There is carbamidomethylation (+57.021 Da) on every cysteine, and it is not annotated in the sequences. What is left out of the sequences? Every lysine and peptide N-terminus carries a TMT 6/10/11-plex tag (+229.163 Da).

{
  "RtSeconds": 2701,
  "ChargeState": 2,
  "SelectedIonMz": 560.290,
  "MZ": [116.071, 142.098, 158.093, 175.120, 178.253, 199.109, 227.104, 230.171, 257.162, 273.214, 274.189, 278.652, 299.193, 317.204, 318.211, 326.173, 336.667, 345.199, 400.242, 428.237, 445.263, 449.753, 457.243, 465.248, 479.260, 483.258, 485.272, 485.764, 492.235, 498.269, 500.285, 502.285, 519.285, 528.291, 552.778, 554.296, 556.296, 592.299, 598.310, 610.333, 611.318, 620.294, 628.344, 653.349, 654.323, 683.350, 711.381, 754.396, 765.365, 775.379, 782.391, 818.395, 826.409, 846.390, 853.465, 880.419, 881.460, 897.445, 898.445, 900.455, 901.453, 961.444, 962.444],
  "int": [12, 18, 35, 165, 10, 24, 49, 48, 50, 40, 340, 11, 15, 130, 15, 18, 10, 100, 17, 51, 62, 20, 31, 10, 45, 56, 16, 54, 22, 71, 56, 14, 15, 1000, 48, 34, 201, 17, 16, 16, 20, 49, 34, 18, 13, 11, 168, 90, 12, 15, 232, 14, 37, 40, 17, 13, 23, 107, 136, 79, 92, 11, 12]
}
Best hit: DM[Oxidation]QPEVR, probability 99%
Elemental formula: C43[13C]4H79N12[15N]O16S
Bonds covered: 5 of 6
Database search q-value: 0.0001
Source protein: Flagellar protein FliL (Dhaf_4144, B8FTR0)
Residues: 106-112
Observed mass: 1118.565 Da
Peak identities: y1-NH3 at 158.093 | y1 at 175.120 | cleaved tag at 230.171 | y2-NH3 at 257.162 | y2 at 274.189 | a1 at 317.204 | internal-PEV at 326.173 | b1 at 345.199 | b2-CH4SO at 428.237 | y4-NH3 at 483.258 | b2 at 492.235 | y4 at 500.285 | parent-CH4SO²⁺ at 528.291 | b3-CH4SO at 556.296 | a3 at 592.299 | y5-H2O at 610.333 | y5-NH3 at 611.318 | b3 at 620.294 | y5 at 628.344 | b4-CH4SO at 653.349 | y6-CH4SO at 711.381 | y6 at 775.379 | b5-CH4SO at 782.391 | a5 at 818.395 | b5 at 846.390 | b6-CH4SO at 881.460

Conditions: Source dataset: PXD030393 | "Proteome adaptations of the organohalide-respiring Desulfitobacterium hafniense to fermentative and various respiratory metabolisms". Organism(s): Desulfitobacterium hafniense DCB-2. Recorded for this sample: strain: DCB-2; material: cells; extract: OFF-Gel peptide fraction; fraction: 01. The protein sample was treated with trypsin for digestion. The instrument in this experiment was Orbitrap Fusion Lumos; ions were fragmented by HCD.